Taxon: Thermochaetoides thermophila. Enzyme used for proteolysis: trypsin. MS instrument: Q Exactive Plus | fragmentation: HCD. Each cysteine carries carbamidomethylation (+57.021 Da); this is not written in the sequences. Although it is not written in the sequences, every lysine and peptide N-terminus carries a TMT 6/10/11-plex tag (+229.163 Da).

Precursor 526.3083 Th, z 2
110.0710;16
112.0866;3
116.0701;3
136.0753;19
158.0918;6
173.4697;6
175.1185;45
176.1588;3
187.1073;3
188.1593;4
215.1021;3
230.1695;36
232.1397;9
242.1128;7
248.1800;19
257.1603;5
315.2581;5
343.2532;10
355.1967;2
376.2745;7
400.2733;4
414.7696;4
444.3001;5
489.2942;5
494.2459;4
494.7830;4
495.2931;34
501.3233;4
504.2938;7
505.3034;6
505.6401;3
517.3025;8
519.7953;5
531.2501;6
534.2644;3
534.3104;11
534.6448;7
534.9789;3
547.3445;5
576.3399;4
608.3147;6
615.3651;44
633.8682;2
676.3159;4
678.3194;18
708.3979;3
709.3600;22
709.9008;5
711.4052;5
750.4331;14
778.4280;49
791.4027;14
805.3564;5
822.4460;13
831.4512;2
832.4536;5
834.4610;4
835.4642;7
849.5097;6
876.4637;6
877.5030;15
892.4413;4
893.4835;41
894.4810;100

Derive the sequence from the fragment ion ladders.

Precursor m/z 526.3083, charge 2+, neutral mass 1050.602 Da.

y series, read from the C-terminus, starting from water plus a proton (19.018):
y1 175.1185: +156.1007 = R
y 608.3147: +433.1962 = an open gap
y 709.3600: +101.0453 = T
Mass difference, last y ion to MH+: 342.25 = L/I with the terminal +229.16

The b ladder begins at 1.007 (a proton) and is read from the N-terminus:
b1 343.2532: +342.2459 = L/I with the terminal +229.16
b2 444.3001: +101.0469 = T
b3 501.3233: +57.0232 = G
b4 615.3651: +114.0418 = N
b5 778.4280: +163.0629 = Y
b6 877.5030: +99.0750 = V
Step from the final b ion to the whole peptide (MH+ - H2O): 156.10 = R

Result: LTGNYVR, 1050.602 Da (calculated). The steps do not tell L from I, so the letters chosen there are not shown by the ladders.

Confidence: 0.99
Peak identities: y1 at 175.12, y5 at 608.31, y6 at 709.36, b1 at 343.25, b2 at 444.30, b3 at 501.32, b4 at 615.37, b5 at 778.43, b6 at 877.50, y1-NH3 at 158.09, y2-NH3 at 257.16, y4-NH3 at 534.26, a1 at 315.26, a5 at 750.43, precursor-H2O^2 at 517.30, imm(R-NH3) at 112.09, imm(Y) at 136.08, whole tag at 230.17